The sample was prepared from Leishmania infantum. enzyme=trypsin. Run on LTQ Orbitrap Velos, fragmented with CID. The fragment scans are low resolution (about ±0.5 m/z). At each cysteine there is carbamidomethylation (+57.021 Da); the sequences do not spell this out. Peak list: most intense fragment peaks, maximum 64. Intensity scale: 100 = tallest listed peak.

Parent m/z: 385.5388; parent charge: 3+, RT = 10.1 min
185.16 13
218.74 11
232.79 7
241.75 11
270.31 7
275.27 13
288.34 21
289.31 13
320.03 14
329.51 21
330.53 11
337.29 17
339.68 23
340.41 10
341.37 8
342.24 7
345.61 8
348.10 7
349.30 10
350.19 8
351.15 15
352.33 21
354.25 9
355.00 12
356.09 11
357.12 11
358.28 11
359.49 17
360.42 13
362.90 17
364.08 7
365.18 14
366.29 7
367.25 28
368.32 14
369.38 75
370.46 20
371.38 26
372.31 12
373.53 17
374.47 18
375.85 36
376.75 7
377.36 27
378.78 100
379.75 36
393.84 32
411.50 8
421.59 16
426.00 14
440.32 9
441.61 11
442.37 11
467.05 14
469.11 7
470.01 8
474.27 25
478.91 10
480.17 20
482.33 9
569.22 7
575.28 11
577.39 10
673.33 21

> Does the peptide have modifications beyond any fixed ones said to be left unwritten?
Modifications to report: none.

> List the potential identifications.
KCSAPELPPR, probability 0.95

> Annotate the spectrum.
369.38,y3
393.84,b7^2
673.33,b6
370.46,y3 isotope
337.29,b6^2
355.00,y6^2
482.33,y4
348.10,a3

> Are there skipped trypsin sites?
The chain stayed uncut after K1, which makes 1.

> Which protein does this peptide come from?
Flagellum_targeting_protein_kharon1_-_putative (LINF_360068400, A0A6L0XT61), residues 292 to 301.

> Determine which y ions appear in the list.
y3, y4 and y6.

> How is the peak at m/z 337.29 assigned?
The peak at m/z 337.29 is b6^2: the first 6 residues (KCSAPE), charge 2+.